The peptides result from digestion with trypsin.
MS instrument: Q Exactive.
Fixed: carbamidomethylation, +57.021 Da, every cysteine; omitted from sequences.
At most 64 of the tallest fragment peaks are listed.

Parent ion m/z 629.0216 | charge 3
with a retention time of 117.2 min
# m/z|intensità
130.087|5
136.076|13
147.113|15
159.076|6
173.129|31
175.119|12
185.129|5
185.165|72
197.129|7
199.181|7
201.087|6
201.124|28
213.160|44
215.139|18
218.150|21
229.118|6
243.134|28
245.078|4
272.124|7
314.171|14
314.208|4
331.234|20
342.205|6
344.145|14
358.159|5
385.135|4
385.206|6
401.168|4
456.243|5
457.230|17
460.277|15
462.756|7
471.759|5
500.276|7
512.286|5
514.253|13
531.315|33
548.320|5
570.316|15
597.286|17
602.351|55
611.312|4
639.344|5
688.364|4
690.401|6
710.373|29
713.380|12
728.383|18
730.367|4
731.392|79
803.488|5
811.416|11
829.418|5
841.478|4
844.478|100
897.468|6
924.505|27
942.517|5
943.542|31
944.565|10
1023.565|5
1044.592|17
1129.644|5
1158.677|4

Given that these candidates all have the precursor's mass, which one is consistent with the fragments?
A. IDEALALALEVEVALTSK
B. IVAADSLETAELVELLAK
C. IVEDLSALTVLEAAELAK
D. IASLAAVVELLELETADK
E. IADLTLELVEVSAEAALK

C
Matching the b and y ions to the spectrum gives 3 for A, 4 for B, 16 for C, 2 for D and 6 for E.

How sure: 99%
Peaks accounted for:
m/z 844.478: y8
m/z 731.392: y7
m/z 185.165: a2
m/z 602.351: y6
m/z 213.160: b2
m/z 531.315: y5
m/z 943.542: y9
m/z 710.373: b7-H2O
m/z 243.134: int(LE)
m/z 201.124: y2-NH3
m/z 924.505: b9-H2O
m/z 218.150: y2
m/z 331.234: y3
m/z 215.139: int(LT)
m/z 728.383: b7
m/z 1044.592: y10
m/z 457.230: b4
m/z 147.113: y1
m/z 460.277: y4
m/z 570.316: b5
m/z 344.145: int(VED)
m/z 314.171: int(LEA)
m/z 713.380: y7-H2O
m/z 197.129: int(LT-H2O)
m/z 272.124: int(EAA)
m/z 159.076: int(SA)
m/z 342.205: b3
m/z 201.087: int(EA)
m/z 229.118: int(VE)
m/z 385.206: int(LEAA)
m/z 358.159: int(EDL)
m/z 185.129: int(AL)
m/z 942.517: b9
m/z 1023.565: b10-H2O
m/z 130.087: y1-NH3
m/z 401.168: int(EAAE)
m/z 245.078: int(ED)
m/z 314.208: a3